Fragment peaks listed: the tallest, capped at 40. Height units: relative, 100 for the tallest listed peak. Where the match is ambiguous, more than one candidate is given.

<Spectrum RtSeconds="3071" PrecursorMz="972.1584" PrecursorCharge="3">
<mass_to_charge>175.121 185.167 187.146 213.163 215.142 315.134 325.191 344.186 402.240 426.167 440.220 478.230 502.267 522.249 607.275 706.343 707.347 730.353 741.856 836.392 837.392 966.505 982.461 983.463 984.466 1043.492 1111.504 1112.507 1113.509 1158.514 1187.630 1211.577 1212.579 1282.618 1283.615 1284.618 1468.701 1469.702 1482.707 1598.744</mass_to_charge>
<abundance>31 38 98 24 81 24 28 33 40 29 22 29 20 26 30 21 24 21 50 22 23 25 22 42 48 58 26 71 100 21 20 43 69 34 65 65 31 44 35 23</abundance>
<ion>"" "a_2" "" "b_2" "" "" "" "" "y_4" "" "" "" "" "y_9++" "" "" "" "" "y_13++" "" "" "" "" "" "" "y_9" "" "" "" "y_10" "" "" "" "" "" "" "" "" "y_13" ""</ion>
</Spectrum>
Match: VLGNYGSVQSVITNPNIDPHDYEPSAK, 60%
Measured neutral mass: 2913.453 Da

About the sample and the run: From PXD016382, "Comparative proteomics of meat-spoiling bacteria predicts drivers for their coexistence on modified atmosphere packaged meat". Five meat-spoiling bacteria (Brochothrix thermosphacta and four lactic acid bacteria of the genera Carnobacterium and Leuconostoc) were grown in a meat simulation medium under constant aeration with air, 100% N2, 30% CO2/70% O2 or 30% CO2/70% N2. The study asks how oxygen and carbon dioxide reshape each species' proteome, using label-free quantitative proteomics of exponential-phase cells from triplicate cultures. Sample details: material: bacterial cells; medium: meat simulation medium; time: exponential growth phase. Peptides were produced with trypsin as the protease. Acquired on Q Exactive HF-X with HCD.